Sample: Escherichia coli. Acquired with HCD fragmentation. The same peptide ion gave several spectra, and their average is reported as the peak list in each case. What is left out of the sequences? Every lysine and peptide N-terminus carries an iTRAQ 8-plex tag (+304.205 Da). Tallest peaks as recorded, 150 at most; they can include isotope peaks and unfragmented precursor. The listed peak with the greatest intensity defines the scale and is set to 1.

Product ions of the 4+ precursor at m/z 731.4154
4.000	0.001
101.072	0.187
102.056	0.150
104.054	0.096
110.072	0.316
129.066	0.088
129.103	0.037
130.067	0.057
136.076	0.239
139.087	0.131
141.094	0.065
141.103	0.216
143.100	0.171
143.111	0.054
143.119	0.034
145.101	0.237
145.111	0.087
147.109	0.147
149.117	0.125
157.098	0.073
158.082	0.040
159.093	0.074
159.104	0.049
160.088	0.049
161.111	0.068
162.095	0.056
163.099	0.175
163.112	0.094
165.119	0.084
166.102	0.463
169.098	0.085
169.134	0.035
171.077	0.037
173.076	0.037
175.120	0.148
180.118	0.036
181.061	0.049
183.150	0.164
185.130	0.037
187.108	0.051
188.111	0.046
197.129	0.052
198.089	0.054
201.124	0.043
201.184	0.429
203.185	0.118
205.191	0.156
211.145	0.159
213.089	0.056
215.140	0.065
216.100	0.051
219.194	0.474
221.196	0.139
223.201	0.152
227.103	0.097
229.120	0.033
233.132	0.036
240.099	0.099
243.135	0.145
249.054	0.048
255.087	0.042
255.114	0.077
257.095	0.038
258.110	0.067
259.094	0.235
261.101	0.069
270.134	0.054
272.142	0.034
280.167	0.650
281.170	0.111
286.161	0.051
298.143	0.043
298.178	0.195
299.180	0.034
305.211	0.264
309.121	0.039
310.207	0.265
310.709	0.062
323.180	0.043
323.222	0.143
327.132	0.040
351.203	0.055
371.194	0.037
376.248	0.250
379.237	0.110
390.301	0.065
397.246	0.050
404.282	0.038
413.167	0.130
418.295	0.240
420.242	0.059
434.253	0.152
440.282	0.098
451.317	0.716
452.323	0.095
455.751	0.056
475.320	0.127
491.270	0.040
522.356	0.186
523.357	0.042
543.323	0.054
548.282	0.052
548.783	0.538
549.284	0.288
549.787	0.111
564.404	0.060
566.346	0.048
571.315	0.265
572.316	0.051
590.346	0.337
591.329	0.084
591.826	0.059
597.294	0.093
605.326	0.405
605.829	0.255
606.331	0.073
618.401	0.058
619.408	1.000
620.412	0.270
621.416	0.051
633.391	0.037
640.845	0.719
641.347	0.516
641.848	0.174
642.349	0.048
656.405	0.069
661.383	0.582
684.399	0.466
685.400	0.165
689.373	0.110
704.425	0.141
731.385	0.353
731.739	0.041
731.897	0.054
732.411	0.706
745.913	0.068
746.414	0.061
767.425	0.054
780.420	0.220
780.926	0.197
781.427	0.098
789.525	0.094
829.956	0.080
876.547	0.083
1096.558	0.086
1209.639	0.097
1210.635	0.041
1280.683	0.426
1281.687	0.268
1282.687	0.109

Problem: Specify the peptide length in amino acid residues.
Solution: A total of 22 residues.

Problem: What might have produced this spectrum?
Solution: EHIPEADLAPLSVLEQSGLPAK
Match confidence: 99%

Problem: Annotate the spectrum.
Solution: 101.072 -> immonium Q; 102.056 -> immonium E; 110.072 -> immonium H; 280.167 -> internal PLS-H2O; 281.170 -> internal PLS-H2O M+1; 286.161 -> b(2)++; 298.143 -> internal PEA; 298.178 -> internal PLS; 299.180 -> internal PLS M+1; 305.211 -> cleaved tag; 310.207 -> y(3)++; 310.709 -> y(3)++ M+1; 371.194 -> internal LEQ; 397.246 -> internal PLSV; 413.167 -> internal PEAD; 434.253 -> b(1); 451.317 -> y(1); 452.323 -> y(1) M+1; 455.751 -> b(5)++; 491.270 -> b(6)++; 522.356 -> y(2); 523.357 -> y(2) M+1; 543.323 -> a(2); 548.783 -> b(7)++; 549.284 -> b(7)++ M+1; 549.787 -> b(7)++ M+2; 571.315 -> b(2); 572.316 -> b(2) M+1; 597.294 -> internal PEADLA; 605.326 -> b(8)++; 605.829 -> b(8)++ M+1; 606.331 -> b(8)++ M+2; 619.408 -> y(3); 620.412 -> y(3) M+1; 621.416 -> y(3) M+2; 640.845 -> b(9)++; 641.347 -> b(9)++ M+1; 641.848 -> b(9)++ M+2; 642.349 -> b(9)++ M+3; 656.405 -> a(3); 684.399 -> b(3); 685.400 -> b(3) M+1; 689.373 -> b(10)++; 745.913 -> b(11)++; 746.414 -> b(11)++ M+1; 780.420 -> b(12)-H2O++; 780.926 -> b(12)-H2O++ M+1; 781.427 -> b(12)-H2O++ M+2; 829.956 -> b(13)-H2O++; 876.547 -> y(6); 1096.558 -> b(7); 1209.639 -> b(8); 1210.635 -> b(8) M+1; 1280.683 -> b(9); 1281.687 -> b(9) M+1; 1282.687 -> b(9) M+2

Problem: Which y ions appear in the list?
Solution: y1, y2, y3 and y6.